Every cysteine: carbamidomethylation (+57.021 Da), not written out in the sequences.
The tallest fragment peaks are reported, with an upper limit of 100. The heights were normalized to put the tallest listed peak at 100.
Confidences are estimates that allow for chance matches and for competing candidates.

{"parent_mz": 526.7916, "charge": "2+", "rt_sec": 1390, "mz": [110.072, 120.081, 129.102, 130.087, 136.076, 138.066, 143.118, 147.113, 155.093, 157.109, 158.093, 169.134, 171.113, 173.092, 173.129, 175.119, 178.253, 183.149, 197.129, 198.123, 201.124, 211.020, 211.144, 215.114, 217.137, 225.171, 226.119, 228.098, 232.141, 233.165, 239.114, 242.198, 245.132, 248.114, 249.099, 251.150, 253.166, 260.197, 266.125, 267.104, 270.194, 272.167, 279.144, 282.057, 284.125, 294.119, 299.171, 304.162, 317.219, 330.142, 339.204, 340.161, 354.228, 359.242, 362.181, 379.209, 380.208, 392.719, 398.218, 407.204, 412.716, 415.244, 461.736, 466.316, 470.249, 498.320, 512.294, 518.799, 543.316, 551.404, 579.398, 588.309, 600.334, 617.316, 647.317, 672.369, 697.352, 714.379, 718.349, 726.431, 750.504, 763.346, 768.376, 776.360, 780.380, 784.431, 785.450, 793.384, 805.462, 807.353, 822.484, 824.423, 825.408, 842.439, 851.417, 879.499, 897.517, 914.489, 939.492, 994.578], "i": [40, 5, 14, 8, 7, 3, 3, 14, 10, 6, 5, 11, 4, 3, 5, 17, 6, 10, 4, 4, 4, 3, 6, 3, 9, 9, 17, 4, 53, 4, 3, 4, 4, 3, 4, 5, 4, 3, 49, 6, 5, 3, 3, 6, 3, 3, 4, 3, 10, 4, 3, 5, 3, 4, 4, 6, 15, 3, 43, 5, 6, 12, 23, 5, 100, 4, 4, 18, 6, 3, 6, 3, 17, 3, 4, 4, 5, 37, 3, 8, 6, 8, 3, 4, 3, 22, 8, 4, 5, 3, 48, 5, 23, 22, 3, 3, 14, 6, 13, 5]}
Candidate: LPQNGPEGLK
Certainty: very strong
Runners-up: none close
Modified residues: none
Molecular formula: C46H77N13O15
Share of listed intensity explained: 35%
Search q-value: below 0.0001
Residues the ladder does not order: P6-E7
Assigned peaks: 147.113 [y1], 260.197 [y2], 317.219 [y3], 543.316 [y5], 600.334 [y6], 714.379 [y7], 842.439 [y8], 939.492 [y9], 470.249 [y9^2], 211.144 [b2], 339.204 [b3], 793.384 [b8], 129.102 [y1-H2O], 130.087 [y1-NH3], 697.352 [y7-NH3], 824.423 [y8-H2O], 825.408 [y8-NH3], 412.716 [y8-H2O^2], 461.736 [y9-NH3^2], 718.349 [b7-H2O], 776.360 [b8-NH3], 183.149 [a2], 284.125 [int. GPE], 340.161 [int. PQN]
Probable co-eluting peptide: RLPVIQDGR (2+), giving 175.119 [y1], 232.141 [y2], 270.194 [b2], 466.316 [b4], 579.398 [b5], 588.309 [y5], 784.431 [y7], 822.484 [b7], 897.517 [y8]

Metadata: The specimen is from Moorella thermoacetica ATCC 39073. Recorded for this sample: strain: ATCC 39073. The digest was prepared with trypsin. Instrument and fragmentation method: Orbitrap Fusion Lumos, HCD.